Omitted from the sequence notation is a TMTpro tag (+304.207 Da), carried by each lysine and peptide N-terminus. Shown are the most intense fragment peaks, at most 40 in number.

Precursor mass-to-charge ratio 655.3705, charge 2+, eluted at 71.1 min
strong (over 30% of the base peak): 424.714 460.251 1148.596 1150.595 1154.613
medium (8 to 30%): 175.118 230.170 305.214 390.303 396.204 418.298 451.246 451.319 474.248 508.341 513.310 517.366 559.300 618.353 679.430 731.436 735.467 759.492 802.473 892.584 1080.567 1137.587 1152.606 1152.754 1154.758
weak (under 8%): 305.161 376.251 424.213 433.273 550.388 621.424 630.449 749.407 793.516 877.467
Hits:
  QQGLAWFR - high, 90%
Modifications: only the fixed ones; Theoretical neutral mass: 1308.7263 Da; Error: +0.1 ppm; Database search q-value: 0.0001; Measured neutral mass: 1308.726 Da; Residues whose order the peaks leave open: W6-F7
Marked peaks:
* 802.47 = b5
* 305.21 = tag ion
* 731.44 = b4
* 175.12 = y1
* 618.35 = b3
* 877.47 = y7
* 305.16 = y2-NH3
* 433.27 = b1
* 749.41 = y6

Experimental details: Peptides were generated by digestion with trypsin. Which instrument? Orbitrap Fusion Lumos.